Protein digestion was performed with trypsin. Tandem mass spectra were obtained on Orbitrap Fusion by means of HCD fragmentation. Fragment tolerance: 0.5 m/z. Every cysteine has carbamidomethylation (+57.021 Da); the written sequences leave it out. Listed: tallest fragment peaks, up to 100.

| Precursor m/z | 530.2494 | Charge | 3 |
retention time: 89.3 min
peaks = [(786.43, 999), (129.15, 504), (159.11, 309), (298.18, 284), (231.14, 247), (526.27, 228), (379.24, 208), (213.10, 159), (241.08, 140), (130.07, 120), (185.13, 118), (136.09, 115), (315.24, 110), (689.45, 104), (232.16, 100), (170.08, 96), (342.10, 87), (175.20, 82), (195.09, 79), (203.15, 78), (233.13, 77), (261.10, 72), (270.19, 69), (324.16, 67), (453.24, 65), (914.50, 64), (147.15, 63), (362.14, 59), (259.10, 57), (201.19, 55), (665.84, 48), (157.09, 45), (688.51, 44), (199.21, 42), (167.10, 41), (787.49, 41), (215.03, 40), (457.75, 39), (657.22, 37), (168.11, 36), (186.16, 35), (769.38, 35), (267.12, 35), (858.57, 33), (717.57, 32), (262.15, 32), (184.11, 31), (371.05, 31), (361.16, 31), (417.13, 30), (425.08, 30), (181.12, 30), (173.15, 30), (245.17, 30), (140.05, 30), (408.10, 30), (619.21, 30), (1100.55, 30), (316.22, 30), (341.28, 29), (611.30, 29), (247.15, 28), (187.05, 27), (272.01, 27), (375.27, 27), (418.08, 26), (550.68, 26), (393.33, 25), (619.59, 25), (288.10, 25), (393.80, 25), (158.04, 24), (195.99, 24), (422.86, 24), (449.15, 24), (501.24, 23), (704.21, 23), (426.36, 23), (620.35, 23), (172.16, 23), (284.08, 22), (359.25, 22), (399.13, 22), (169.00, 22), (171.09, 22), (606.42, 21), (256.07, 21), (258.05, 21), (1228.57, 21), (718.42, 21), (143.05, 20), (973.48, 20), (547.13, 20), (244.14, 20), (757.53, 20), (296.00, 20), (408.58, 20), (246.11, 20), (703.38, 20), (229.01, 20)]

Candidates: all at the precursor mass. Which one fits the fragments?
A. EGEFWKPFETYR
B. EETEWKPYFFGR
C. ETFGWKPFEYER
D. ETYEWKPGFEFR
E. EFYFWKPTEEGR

Which one? B, EETEWKPYFFGR. Matching b and y ions: 4 for A, 13 for B, 5 for C, 3 for D and 11 for E.

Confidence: 0.99
Assignments:
- immonium Y, 136.09
- immonium W, 159.11
- y1+, 175.20
- a2+, 231.14
- y2+, 232.16
- b2-H2O+, 241.08
- b2+, 259.10
- b3-H2O+, 342.10
- y3+, 379.24
- y7++, 457.75
- y4+, 526.27
- y10++, 665.84
- y5+, 689.45
- y6+, 786.43
- y6+ iso1, 787.49
- y7+, 914.50
- y8+, 1100.55